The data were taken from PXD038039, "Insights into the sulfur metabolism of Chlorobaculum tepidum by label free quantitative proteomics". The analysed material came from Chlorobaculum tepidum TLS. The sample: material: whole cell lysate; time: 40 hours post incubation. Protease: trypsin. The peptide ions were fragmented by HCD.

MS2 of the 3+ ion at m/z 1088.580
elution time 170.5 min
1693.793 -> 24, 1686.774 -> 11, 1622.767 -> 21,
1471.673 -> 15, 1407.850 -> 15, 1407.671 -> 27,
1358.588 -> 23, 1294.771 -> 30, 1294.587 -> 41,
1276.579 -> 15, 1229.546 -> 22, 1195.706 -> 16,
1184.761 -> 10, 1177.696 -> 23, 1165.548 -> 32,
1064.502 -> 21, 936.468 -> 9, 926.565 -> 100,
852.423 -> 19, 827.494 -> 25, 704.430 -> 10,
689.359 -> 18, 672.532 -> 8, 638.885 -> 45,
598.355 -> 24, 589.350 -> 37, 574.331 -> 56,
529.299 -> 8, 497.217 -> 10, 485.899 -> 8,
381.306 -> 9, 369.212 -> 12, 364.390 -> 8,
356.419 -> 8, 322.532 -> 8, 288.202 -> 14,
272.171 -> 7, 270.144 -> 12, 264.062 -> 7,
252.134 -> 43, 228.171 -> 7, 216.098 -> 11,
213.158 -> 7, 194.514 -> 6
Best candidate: KVAVTTNIVPATVLVASQLETEM[Oxidation]YDGQTLR - 90%
Modifications: oxidation on M23; Molecular formula: C142H239N37O48S; Monoisotopic mass: 3262.7119 Da; Matched intensity: 86%; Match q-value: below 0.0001
Marked peaks:
- 288.202: y(2)+
- 574.331: y(5)+
- 689.359: y(6)+
- 852.423: y(7)+
- 1229.546: y(10)+
- 1358.588: y(11)+
- 1471.673: y(12)+
- 1686.774: y(14)+
- 228.171: b(2)+
- 827.494: b(8)+
- 926.565: b(9)+
- 1195.706: b(12)+
- 598.355: b(12)++
- 1294.771: b(13)+
- 1407.850: b(14)+
- 704.430: b(14)++
- 1064.502: y(9)-CH4SO+
- 1165.548: y(10)-CH4SO+
- 1294.587: y(11)-CH4SO+
- 1407.671: y(12)-CH4SO+
- 1622.767: y(14)-CH4SO+
- 1693.793: y(15)-CH4SO+
- 1177.696: b(12)-H2O+
- 589.350: b(12)-H2O++
- 638.885: b(13)-H2O++
- 213.158: int. IV
- 216.098: int. TN
- 252.134: int. PAT-H2O
- 270.144: int. PAT
- 369.212: int. VPAT